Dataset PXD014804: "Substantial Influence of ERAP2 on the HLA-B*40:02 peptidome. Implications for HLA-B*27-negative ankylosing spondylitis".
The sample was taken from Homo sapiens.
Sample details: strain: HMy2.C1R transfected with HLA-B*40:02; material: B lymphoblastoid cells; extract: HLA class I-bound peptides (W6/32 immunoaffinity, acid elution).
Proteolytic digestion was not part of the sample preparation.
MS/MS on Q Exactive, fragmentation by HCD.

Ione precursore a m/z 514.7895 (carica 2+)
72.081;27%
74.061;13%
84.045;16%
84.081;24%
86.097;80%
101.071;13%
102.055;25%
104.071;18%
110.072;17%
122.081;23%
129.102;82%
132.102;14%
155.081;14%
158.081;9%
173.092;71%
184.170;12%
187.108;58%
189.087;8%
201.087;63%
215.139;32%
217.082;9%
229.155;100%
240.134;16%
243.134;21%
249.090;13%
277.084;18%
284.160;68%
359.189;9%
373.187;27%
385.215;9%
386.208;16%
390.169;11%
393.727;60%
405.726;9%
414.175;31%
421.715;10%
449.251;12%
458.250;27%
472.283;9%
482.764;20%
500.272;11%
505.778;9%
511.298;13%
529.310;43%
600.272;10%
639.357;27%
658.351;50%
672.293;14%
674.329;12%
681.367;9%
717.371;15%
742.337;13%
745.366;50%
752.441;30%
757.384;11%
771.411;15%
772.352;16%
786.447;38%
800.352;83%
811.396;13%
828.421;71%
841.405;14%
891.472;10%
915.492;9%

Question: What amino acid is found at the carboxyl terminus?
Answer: Leucine or isoleucine, symbol L/I.

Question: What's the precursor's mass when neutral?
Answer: The calculation (m/z − 1.00728) × 2 returns 1027.564 Da.

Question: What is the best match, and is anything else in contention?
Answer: LEKEGPRSL, probability 0.99

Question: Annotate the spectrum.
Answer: imm E-H2O at 84.05; imm K-NH3 at 84.08; imm L/I at 86.10; imm E at 102.06; y_1 at 132.10; a_2 at 215.14; b_2 at 243.13; y_7-NH3++ at 385.22; y_7++ at 393.73; b_7++ at 405.73; y_8++ at 458.25; y_4 at 472.28; b_4 at 500.27; y_5-H2O at 511.30; y_5 at 529.31; y_6 at 658.35; y_7 at 786.45; y_8 at 915.49

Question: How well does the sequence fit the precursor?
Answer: The error is -1.7 ppm relative to the theoretical m/z of 514.7904.

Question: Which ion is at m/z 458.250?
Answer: m/z 458.250 is identified as y_8++, representing the last 8 residues (EKEGPRSL), charge 2+.

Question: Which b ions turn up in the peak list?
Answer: b2, b4 and b7.